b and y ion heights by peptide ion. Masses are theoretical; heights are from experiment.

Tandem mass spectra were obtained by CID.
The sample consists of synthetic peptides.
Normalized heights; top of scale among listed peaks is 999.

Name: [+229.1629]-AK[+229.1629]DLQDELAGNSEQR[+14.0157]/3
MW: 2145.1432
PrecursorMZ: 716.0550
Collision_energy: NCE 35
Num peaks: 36
301.207 20 b1+
317.193 210 y2+
329.736 30 b2++
387.250 869 b3++
388.188 40 y7++
443.792 110 b4++
446.236 10 y3+
507.821 160 b5++
533.268 40 y4+
565.335 999 b6++
629.856 839 b7++
630.794 90 y11++
647.311 50 y5+
658.465 10 b2+
686.398 629 b8++
687.336 110 y12++
704.332 290 y6+
721.916 120 b9++
750.427 130 b10++
773.492 70 b3+
775.369 320 y7+
807.449 170 b11++
850.965 80 b12++
886.576 20 b4+
888.453 170 y8+
915.486 509 b13++
923.479 60 y14++
979.515 120 b14++
1014.635 20 b5+
1017.496 320 y9+
1129.662 30 b6+
1132.523 70 y10+
1258.704 20 b7+
1260.582 30 y11+
1371.788 10 b8+
1373.666 150 y12+

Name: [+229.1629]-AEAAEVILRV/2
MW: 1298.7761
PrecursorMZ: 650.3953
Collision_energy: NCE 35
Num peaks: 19
274.187 30 y2+
301.207 90 b1+
387.271 40 y3+
400.255 70 y7++
430.250 210 b2+
435.774 80 y8++
500.355 120 y4+
501.287 100 b3+
572.324 140 b4+
591.856 999 b9++
599.424 360 y5+
701.367 470 b5+
728.466 60 y6+
799.504 100 y7+
800.435 420 b6+
870.541 250 y8+
913.519 290 b7+
999.583 150 y9+
1026.603 110 b8+

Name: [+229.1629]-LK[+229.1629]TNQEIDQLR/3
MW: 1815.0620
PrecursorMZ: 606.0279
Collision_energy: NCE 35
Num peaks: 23
175.119 30 y1+
288.203 10 y2+
343.254 40 b1+
350.760 50 b2++
387.211 20 y6++
401.284 50 b3++
416.262 549 y3+
458.305 200 b4++
508.262 50 y8++
522.334 180 b5++
531.289 50 y4+
586.856 270 b6++
643.398 180 b7++
644.373 150 y5+
700.512 999 b2+
737.415 150 y10++
764.940 430 b9++
773.415 60 y6+
821.482 160 b10++
901.474 30 y7+
915.603 10 b4+
1015.517 30 y8+
1116.564 30 y9+